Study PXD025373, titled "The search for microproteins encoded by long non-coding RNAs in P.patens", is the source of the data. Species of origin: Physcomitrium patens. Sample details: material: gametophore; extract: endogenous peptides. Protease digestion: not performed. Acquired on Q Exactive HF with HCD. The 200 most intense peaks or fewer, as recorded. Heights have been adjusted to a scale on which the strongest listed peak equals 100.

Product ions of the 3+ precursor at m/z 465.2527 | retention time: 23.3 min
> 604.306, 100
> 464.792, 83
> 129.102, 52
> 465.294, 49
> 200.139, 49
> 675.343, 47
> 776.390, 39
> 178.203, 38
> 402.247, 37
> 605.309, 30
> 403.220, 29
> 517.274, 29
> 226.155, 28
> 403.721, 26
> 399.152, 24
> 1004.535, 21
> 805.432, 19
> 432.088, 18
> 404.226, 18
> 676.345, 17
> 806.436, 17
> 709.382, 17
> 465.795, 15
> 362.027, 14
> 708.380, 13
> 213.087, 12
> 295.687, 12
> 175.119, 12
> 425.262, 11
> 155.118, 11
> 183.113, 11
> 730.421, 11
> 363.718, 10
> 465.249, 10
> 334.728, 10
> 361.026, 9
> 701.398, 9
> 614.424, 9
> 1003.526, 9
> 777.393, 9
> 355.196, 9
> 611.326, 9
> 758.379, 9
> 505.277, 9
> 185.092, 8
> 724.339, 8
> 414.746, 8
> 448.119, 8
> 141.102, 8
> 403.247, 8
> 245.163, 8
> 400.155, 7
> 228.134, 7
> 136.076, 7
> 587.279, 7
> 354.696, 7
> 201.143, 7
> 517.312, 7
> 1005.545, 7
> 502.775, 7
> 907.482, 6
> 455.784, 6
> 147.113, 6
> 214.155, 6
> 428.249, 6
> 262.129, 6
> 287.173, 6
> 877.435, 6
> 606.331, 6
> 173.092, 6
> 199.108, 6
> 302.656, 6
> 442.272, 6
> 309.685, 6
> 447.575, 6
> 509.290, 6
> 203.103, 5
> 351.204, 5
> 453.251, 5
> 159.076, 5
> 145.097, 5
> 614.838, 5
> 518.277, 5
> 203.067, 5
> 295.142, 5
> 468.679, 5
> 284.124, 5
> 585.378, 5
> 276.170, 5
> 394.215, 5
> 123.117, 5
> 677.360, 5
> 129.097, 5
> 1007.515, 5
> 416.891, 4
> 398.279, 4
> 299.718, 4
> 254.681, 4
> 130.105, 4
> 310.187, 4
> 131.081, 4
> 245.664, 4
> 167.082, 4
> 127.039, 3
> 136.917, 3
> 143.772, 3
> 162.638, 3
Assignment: FKQITTASDNLR
Certainty: 0.99
Calculated mass: 1392.7361 Da
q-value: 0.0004
Protein match: Uncharacterized protein (LOC112291799, A0A2K1JIX3)
Taxon: Physcomitrium patens
Precursor neutral mass: 1392.736 Da
Order not shown by the fragments: F1-K2, Q3-I4, N10-L11
Annotation: y5 = 604.31; y6 = 675.34; y7 = 776.39; y3 = 402.25; y5 M+1 = 605.31; y4 = 517.27; y6 M+1 = 676.35; y1 = 175.12; b6-H2O = 701.40; y7 M+1 = 777.39; y7-H2O = 758.38; y3 M+1 = 403.25; y5-NH3 = 587.28; b4 = 517.31; y8 = 877.44; y5++ = 302.66; b5++ = 309.69; b6-H2O++ = 351.20; y11-H2O++ = 614.84; y4 M+1 = 518.28; b2 = 276.17; b5++ M+1 = 310.19
Probable second peptide in the scan: NLPDADPKPTPPADHLR [z=4] - b2 = 228.13; y3 = 425.26; y5 = 611.33; y6 = 708.38; y7 = 805.43; y9 = 1003.53